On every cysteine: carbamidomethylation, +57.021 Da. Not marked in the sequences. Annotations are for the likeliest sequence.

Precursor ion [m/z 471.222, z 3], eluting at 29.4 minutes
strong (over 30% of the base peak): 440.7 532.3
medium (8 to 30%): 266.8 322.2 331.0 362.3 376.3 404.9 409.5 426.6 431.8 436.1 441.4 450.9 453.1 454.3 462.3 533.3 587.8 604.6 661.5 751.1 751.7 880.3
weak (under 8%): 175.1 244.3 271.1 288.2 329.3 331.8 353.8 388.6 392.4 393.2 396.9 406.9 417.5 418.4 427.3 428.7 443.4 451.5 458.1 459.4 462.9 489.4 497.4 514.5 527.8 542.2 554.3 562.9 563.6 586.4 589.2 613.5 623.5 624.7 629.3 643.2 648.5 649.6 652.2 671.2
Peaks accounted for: 175.1 -> y1, 288.2 -> y2, 532.3 -> y4, 266.8 -> y4 2+, 661.5 -> y5, 404.9 -> y6 2+, 462.3 -> y7 2+, 489.4 -> b4, 376.3 -> b6 2+, 440.7 -> b7 2+, 562.9 -> b9 2+, 514.5 -> y4-H2O, 431.8 -> b7-H2O 2+, 533.3 -> y4 M+1
Best candidate: KQMTDFEN(deam)ELR
Conf.: 90%
Modifications: deamidation on N8 | Monoisotopic mass: 1410.6449 Da | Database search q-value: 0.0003 | Neutral mass: 1410.644 Da

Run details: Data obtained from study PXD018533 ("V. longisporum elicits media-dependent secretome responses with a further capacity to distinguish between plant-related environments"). Sampled organism(s): Verticillium longisporum. Sample details: strain: Vl43; material: culture supernatant (exoproteome); medium: simulated xylem medium; time: 4 days in test medium after 4 days pre-culture. The digest was prepared with trypsin. The fragmentation method was CID, and the measurements were made on LTQ Orbitrap Velos. MS2 resolution: low (0.5 m/z tolerance).